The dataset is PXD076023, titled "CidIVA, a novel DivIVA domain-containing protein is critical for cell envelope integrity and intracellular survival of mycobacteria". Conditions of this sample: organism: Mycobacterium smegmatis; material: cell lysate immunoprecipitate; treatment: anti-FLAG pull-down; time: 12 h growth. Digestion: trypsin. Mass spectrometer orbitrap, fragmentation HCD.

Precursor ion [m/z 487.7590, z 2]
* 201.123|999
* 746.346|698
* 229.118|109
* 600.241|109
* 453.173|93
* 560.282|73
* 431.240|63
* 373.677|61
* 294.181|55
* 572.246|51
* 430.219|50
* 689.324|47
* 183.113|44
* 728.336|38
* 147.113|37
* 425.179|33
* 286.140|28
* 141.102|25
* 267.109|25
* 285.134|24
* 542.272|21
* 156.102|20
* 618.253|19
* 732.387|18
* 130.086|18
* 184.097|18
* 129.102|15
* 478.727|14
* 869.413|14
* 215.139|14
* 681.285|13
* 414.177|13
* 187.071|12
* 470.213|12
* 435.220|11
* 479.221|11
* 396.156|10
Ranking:
* LEDAIGSAAK: 0.60
* HFAEDKVK as its M+1 isotope: 0.10
Another sequence also explains some of the peaks.
Neutral mass: 973.503 Da
Peaks accounted for, assuming the first: y2-17 at 201.123; y1 at 147.113; b5 at 542.272; y8 at 732.387; y1-17 at 130.086; y1-18 at 129.102; a2 at 215.139
Apparently also in the isolation window: DLGEEHFK (2+), giving b2 at 229.118; b3 at 286.140; y2 at 294.181; y3 at 431.240; y4 at 560.282; b6 at 681.285; y5 at 689.324; y6 at 746.346